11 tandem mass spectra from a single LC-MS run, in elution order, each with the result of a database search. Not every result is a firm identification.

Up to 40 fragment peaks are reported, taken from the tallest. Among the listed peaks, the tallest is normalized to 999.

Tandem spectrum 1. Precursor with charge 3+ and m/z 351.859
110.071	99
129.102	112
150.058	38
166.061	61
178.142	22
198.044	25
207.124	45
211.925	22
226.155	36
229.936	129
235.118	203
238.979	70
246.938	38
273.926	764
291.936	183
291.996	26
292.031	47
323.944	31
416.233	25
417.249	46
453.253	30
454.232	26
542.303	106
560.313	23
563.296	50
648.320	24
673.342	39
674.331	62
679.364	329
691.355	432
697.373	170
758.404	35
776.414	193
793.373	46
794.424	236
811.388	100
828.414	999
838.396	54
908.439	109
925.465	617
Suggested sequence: KPHQREKM
Assignment confidence: very strong
Peak assignments:
110.071 → Imm-H
150.058 → y1
207.124 → PH-CO internal
226.155 → b2
235.118 → PH internal
454.232 → y7-H2O++
542.303 → QREK internal
563.296 → y4
648.320 → PHQRE internal
673.342 → y5-H2O
674.331 → y5-NH3
691.355 → y5
758.404 → b6-H2O
776.414 → b6
811.388 → y6-NH3
828.414 → y6
908.439 → y7-NH3
925.465 → y7

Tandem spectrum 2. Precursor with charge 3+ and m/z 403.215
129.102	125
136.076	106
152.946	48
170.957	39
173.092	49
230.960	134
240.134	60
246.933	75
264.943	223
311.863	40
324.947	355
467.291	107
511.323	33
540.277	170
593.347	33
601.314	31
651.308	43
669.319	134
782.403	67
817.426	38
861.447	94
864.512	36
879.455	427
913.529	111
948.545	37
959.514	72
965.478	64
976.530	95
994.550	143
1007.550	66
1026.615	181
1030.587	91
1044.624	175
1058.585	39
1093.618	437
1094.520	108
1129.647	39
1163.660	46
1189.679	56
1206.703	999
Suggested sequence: AEKPLETRTY
Assignment confidence: very strong
Peak assignments:
136.076 → Imm-Y
173.092 → a2
540.277 → y4
651.308 → y5-H2O
669.319 → y5
782.403 → y6
861.447 → y7-H2O
879.455 → y7
1007.550 → y8

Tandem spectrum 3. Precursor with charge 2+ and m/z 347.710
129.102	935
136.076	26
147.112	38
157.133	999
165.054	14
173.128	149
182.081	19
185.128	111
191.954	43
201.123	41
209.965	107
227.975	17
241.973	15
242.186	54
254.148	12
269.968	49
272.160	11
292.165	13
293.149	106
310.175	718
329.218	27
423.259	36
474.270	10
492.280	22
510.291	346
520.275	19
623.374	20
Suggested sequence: no peptide assigned

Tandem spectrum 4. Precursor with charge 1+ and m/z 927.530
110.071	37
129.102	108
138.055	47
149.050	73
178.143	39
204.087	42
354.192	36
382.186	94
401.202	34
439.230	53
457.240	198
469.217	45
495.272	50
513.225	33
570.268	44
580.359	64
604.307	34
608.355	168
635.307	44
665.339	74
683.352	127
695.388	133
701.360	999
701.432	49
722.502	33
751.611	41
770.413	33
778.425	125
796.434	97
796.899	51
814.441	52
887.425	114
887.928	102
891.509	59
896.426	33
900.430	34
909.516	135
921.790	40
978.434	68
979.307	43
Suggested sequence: LIFPHSTL
Assignment confidence: moderate
Other candidates: LIPFHSTL [very weak]
Peak assignments, taking the likeliest candidate:
110.071 → Imm-H
382.186 → FPH internal
439.230 → y4-H2O
457.240 → y4
469.217 → FPHS internal
495.272 → IFPH internal
580.359 → a5
608.355 → b5
683.352 → y6-H2O
695.388 → b6
701.360 → y6
778.425 → b7-H2O
796.434 → b7
814.441 → y7
909.516 → precursor-H2O

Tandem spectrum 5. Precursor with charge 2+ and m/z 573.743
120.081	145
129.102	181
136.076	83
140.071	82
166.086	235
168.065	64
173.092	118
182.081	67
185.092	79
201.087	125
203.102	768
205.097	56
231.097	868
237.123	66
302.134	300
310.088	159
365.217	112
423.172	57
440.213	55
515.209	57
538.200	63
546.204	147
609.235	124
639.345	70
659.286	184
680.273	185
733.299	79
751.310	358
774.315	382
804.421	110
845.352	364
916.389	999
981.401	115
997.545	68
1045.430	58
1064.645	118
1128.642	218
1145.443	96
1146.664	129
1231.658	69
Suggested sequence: no reliable match

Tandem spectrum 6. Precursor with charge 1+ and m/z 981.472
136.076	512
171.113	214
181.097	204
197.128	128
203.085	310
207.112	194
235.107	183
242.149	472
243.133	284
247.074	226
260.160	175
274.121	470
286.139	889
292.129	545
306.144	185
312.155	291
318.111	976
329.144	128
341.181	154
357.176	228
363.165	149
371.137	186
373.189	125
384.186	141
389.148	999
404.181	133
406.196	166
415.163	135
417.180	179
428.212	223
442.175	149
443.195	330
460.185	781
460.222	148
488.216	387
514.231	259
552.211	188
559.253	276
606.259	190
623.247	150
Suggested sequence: VADMAAYQL
Assignment confidence: strong
Peak assignments:
136.076 → Imm-Y
171.113 → b2
242.149 → y2-H2O
260.160 → y2
274.121 → MAA internal
286.139 → b3
306.144 → AAY internal
318.111 → ADM internal
363.165 → AYQ internal
389.148 → ADMA internal
417.180 → b4
460.222 → a5
488.216 → b5
559.253 → b6

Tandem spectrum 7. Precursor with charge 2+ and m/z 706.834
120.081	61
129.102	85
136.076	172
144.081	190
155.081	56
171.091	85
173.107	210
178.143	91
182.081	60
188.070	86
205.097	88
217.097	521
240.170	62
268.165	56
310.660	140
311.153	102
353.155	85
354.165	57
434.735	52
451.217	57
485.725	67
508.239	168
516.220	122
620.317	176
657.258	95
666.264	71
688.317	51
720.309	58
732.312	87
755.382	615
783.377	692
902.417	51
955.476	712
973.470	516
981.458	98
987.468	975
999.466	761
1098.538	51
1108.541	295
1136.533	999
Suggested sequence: no peptide assigned

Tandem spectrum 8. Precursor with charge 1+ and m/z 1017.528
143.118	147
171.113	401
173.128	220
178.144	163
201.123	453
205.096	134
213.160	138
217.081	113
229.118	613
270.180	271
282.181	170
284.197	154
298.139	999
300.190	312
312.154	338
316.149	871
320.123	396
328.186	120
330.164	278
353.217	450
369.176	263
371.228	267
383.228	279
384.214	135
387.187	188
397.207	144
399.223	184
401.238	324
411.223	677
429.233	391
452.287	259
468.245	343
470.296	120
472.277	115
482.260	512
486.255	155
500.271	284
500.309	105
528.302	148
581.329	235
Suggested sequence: VESIVAVDW
Assignment confidence: strong
Peak assignments:
201.123 → a2
205.096 → y1
229.118 → b2
270.180 → VAV internal
282.181 → SIV-H2O internal
284.197 → IVA internal
300.190 → SIV internal
312.154 → ESI-H2O internal
316.149 → b3
320.123 → y2
330.164 → ESI internal
371.228 → SIVA internal
401.238 → a4
411.223 → b4-H2O
429.233 → b4
500.309 → a5
528.302 → b5
581.329 → b6-H2O

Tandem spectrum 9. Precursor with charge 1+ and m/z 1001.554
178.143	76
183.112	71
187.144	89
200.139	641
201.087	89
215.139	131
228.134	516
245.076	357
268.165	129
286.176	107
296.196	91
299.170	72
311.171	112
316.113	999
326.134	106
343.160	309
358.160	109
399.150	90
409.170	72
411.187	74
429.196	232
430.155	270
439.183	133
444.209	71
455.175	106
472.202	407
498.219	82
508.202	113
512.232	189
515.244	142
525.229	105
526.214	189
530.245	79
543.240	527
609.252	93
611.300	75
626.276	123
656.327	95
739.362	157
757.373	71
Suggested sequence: NIDEAITLL
Assignment confidence: strong
Peak assignments:
187.144 → IT-CO internal
200.139 → a2
201.087 → EA internal
215.139 → IT internal
228.134 → b2
245.076 → DE internal
268.165 → AIT-H2O internal
286.176 → AIT internal
316.113 → DEA internal
343.160 → b3
358.160 → IDE internal
429.196 → IDEA internal
444.209 → a4
455.175 → b4-NH3
472.202 → b4
515.244 → a5
525.229 → b5-H2O
526.214 → b5-NH3
543.240 → b5
656.327 → b6
739.362 → b7-H2O
757.373 → b7

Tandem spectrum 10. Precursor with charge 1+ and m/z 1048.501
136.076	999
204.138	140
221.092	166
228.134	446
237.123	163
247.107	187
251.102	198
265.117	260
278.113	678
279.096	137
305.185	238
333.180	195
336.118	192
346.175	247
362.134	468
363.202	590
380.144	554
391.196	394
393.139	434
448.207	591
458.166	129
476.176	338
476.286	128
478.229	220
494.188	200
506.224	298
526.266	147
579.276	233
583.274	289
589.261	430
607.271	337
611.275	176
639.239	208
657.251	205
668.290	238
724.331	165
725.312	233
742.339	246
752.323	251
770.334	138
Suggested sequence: YTDYGGLIF
Assignment confidence: strong
Peak assignments:
136.076 → Imm-Y
228.134 → GGL internal
237.123 → a2
265.117 → b2
278.113 → YGG internal
336.118 → DYG internal
380.144 → b3
391.196 → YGGL internal
393.139 → DYGG internal
639.239 → b6-H2O
657.251 → b6
742.339 → a7
752.323 → b7-H2O
770.334 → b7

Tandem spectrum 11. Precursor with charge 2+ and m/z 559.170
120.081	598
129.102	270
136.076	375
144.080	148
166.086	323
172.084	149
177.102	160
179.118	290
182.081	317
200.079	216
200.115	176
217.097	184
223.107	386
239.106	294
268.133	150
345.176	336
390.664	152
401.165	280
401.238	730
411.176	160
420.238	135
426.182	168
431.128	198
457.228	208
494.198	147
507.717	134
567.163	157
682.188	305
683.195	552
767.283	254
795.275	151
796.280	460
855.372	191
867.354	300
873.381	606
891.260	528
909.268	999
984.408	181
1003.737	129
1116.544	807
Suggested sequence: unassigned

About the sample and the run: This sample is of Homo sapiens origin. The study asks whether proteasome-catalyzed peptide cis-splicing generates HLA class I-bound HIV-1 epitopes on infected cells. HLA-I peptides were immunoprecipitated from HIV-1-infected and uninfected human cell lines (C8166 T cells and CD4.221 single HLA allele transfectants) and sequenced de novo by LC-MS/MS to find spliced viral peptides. The sample: strain: C8166; material: T cell line cells; treatment: uninfected; extract: HLA class I-bound peptides (W6/32 immunoprecipitation). Protease: none. Tandem mass spectra were obtained on Orbitrap Fusion Lumos.